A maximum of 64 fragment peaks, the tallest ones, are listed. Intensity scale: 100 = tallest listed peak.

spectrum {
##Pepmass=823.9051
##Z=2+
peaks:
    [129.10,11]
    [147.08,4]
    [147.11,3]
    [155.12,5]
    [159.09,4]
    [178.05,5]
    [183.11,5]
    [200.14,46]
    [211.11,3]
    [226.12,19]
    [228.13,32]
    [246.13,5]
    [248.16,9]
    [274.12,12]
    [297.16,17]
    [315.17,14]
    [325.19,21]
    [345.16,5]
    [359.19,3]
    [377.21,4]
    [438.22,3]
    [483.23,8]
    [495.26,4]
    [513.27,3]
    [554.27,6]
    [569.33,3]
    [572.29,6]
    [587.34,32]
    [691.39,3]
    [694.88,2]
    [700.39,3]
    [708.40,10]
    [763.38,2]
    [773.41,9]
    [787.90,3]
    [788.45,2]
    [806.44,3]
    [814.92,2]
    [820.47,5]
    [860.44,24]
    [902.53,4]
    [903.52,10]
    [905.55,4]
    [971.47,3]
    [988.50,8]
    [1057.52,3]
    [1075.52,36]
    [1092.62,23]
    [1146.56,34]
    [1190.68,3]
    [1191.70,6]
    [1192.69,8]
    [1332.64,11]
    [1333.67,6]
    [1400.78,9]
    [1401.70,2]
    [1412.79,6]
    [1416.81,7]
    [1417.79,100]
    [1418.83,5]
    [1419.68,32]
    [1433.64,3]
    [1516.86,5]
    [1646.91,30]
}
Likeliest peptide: NISWASQSGEPLETK (confident)
Mods: none
Monoisotopic mass: 1645.7948 Da
Error: +0.5 ppm
Intensity explained: 53%
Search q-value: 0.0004
Observed mass: 1645.796 Da
Identified fragments:
- a2, 200.14
- y10, 1075.52
- y11, 1146.56
- y13, 1419.68
- y5, 587.34
- b2, 228.13
- y8, 860.44
- b3-H2O, 297.16
- b3, 315.17
- internal SW, 274.12
- y1-H2O, 129.10
- y12, 1332.64
- y7, 773.41
- y2, 248.16
- b4-H2O, 483.23
- y9, 988.50
- b5-H2O, 554.27
- b5, 572.29
- internal SWA, 345.16
- internal SW-CO, 246.13
- y3, 377.21
- immonium W, 159.09
- y3-H2O, 359.19
- y5-H2O, 569.33
- y1, 147.11
- y9-NH3, 971.47
- b2-NH3, 211.11
- y10-H2O, 1057.52

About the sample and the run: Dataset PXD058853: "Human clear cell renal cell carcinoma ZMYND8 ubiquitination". The sample was obtained from Homo sapiens. Recorded for this sample: strain: HEK293T; material: cell lysate immunoprecipitate; genotype: overexpression of tagged ZMYND8, ubiquitin and SPOP. Digest: trypsin. Data were collected on LTQ Orbitrap Elite. Multiply charged fragments may be listed at their singly charged m/z, since the data were charge-deconvoluted.